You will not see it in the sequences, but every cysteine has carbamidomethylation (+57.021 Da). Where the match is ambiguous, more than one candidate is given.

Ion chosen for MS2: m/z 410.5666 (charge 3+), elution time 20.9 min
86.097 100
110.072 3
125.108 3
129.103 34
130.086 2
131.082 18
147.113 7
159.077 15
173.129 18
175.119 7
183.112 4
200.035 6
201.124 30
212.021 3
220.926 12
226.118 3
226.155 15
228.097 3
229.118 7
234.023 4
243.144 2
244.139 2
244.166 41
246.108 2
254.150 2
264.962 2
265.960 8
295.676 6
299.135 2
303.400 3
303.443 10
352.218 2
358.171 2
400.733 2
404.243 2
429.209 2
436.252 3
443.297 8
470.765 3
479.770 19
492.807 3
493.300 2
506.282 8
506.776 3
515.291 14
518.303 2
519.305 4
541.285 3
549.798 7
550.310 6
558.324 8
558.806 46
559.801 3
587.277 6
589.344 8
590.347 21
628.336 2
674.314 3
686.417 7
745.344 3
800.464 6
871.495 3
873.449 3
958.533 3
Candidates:
* LSASANKDAKPK - very high, 99%
Mods: none | Formula: C52H92N16O18 | Cleavages seen: 10 of 11 | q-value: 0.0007 | Order not shown by the fragments: A9-K10
Annotated peaks:
imm L/I: 86.10
y11^2: 558.81
y2: 244.17
y1-H2O: 129.10
b2: 201.12
y9^2: 479.77
a2: 173.13
internal-SA-CO: 131.08
y2-H2O: 226.16
internal-SA: 159.08
y10^2: 515.29
y4: 443.30
y5: 558.32
y10-H2O^2: 506.28
y11-H2O^2: 549.80
y1: 147.11
y6: 686.42
y7: 800.46
b2-H2O: 183.11
y8^2: 436.25
y8: 871.50
y9: 958.53
internal-SAS-H2O: 228.10
y10-NH3^2: 506.78
y9-H2O^2: 470.77
internal-NKD: 358.17
b3-H2O: 254.15
y1-NH3: 130.09
internal-ANKD: 429.21
internal-SAS: 246.11
internal-NK: 243.14
y7^2: 400.73

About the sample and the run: Species: Drosophila virilis. FLAG pull-down; on-bead trypsin digestion, reduction, alkylation, desalting; Ultimate 3000 nanoLC, 15 cm ReproSil C18-AQ column, 50-min acetonitrile gradient; Q Exactive HF, data-dependent top-10 acquisition, label-free. Conditions of this sample: treatment: FLAG pull-down of MSL2vir-FLAG; extract: anti-FLAG affinity purification, on-bead tryptic digest. Proteins were cut into peptides with trypsin. Fragmentation was carried out by HCD, with Q Exactive HF as the instrument.